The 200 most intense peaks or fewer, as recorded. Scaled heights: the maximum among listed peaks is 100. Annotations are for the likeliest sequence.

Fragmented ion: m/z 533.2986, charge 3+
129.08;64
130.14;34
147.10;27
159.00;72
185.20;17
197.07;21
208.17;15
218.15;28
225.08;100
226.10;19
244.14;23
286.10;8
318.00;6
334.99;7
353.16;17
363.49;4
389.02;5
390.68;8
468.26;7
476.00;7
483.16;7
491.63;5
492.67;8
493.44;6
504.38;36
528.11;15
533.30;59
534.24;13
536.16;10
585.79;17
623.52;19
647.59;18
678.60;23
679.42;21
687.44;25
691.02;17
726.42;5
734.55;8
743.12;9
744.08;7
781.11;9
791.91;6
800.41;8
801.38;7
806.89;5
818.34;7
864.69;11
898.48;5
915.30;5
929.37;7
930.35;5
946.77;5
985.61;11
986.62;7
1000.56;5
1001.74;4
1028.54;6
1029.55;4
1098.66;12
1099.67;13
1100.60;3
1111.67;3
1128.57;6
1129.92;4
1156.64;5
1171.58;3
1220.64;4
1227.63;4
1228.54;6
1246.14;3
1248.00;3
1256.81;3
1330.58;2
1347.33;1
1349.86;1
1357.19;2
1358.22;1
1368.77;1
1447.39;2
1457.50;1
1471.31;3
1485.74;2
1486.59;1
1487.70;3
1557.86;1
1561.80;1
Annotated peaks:
  147.10 y_1 +K
  218.15 y_2 +A
  985.61 y_9
  1098.66 y_10 +L
  623.52 y_11^2 +F
  687.44 y_12^2 +Q
  504.38 y_13^3 +H
  225.08 b_2 +SH
  353.16 b_3 +Q
  915.30 b_8
  536.16 b_9^2 +R
  585.79 b_10^2 +V
  691.02 b_12^2 +PI
  726.42 b_13^2 +A
  129.08 y_1-H2O
  678.60 y_12-H2O^2
  483.16 b_4-NH3
  197.07 a_2
  986.62 y_9 isotope
Sequence: SHQFLSNTRVPIAK
Confidence: 99%
Not ruled out: none
Modifications: none; Formula: C71H116N22O20; Share of listed intensity explained: 44%; Backbone bonds with an ion: 10 of 13; Protein's organism: Xenopus laevis; Observed mass: 1596.874 Da

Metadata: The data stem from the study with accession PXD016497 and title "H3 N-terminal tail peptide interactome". The sample is from Xenopus laevis. The sample: material: egg extract; extract: biotinylated H3.3 N-terminal tail peptide pull-down, streptavidin beads. Protease for the digest: trypsin. Mass spectrometer Orbitrap Fusion, fragmentation HCD. Fragment tolerance: 0.5 m/z.